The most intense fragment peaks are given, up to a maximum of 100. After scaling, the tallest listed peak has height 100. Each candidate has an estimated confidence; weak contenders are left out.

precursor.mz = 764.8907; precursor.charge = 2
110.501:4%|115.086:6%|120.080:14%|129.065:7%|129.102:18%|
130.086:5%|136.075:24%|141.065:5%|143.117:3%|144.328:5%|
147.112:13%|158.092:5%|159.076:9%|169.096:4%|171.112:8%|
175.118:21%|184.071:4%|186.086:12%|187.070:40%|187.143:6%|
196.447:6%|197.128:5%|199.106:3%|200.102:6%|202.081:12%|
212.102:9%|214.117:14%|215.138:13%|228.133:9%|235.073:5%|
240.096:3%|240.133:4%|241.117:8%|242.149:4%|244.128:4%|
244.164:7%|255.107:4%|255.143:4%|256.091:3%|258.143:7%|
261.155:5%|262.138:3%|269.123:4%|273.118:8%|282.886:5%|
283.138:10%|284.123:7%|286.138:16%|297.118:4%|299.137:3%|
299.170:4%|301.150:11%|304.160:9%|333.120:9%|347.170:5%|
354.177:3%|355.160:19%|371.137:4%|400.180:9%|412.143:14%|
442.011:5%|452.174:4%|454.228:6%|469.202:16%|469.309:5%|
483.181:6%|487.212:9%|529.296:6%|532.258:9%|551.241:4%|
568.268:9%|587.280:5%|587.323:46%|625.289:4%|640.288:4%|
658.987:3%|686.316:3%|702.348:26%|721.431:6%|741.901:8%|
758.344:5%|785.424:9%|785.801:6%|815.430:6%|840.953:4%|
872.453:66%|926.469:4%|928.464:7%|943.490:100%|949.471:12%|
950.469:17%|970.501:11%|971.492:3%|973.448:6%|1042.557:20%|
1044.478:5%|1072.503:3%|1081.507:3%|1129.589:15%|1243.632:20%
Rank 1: DAVNSVAGLDGNLQR
ID confidence: 0.99
Share of listed intensity explained: 53%
Cleavages seen: 10 of 14
Protein's organism: Sparus aurata
Precursor neutral mass: 1527.767 Da
Identified fragments: 943.490 [y9]; 872.453 [y8]; 587.323 [y5]; 187.070 [b2]; 702.348 [y6]; 175.118 [y1]; 1042.557 [y10]; 1243.632 [y12]; 469.202 [b5-18]; 286.138 [b3]; 1129.589 [y11]; 214.117 [int. VN]; 202.081 [int. NS]; 301.150 [int. VNS]; 283.138 [int. VNS-18]; 228.133 [int. NL]; 400.180 [b4]; 487.212 [b5]; 568.268 [b6-18]; 159.076 [a2]; 171.112 [int. AV]; 258.143 [a3]; 129.065 [int. AG]; 815.430 [y7]; 158.092 [y1-17]; 640.288 [b7-17]; 926.469 [y9-17]; 184.071 [int. NS-18]; 242.149 [int. LQ]; 143.117 [int. AV-28]

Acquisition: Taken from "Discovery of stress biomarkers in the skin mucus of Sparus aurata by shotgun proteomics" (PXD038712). Sample source (organism): Sparus aurata. Sample details: material: skin mucus; treatment: hypoxia. Digestion protease: trypsin. MS/MS acquired on Q Exactive.